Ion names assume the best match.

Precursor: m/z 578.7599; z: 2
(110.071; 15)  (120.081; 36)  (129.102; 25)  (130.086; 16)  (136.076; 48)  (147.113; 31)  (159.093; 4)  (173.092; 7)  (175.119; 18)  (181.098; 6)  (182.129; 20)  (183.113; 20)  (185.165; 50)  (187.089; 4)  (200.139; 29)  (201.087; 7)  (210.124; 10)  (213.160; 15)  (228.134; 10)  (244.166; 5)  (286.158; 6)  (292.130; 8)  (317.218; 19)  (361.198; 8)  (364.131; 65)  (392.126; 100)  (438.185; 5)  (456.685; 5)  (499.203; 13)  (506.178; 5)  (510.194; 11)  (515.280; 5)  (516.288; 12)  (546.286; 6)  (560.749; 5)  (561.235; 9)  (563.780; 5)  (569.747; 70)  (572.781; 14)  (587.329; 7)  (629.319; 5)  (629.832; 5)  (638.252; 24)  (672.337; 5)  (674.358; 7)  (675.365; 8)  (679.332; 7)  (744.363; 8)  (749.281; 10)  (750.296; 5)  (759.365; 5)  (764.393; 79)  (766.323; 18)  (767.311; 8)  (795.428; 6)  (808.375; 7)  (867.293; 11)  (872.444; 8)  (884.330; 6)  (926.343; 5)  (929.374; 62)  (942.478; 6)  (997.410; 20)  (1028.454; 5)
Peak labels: 175.119 [y1 +R] | 361.198 [y2 +W] | 510.194 [y3 +C[+45.9877]] | 638.252 [y4 +Q] | 929.374 [y6 +YQ] | 228.134 [b2 +QV] | 749.281 [y5-NH3] | 210.124 [b2-H2O] | 200.139 [a2] | 569.747 [prec-H2O++] | 136.076 [imm Y] | 159.093 [imm W]
Call: QVYQQC[+45.9877]WR
Reliability: 99%
Lower-ranked matches: none in contention
Modifications: methylthio (MMTS) blocking on C6
Monoisotopic mass: 1155.4954 Da
Precursor mass error: +8.5 ppm
Matched intensity: 28%
Bond coverage: 5 of 7
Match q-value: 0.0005
Measured neutral mass: 1155.505 Da

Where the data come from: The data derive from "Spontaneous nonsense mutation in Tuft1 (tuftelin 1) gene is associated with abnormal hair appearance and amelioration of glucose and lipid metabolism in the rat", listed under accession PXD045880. Species sampled: Rattus norvegicus. Sample details: strain: BXH6 recombinant inbred; material: liver; genotype: wild type. Enzyme: trypsin. Run on Orbitrap Exploris 480, fragmented with HCD.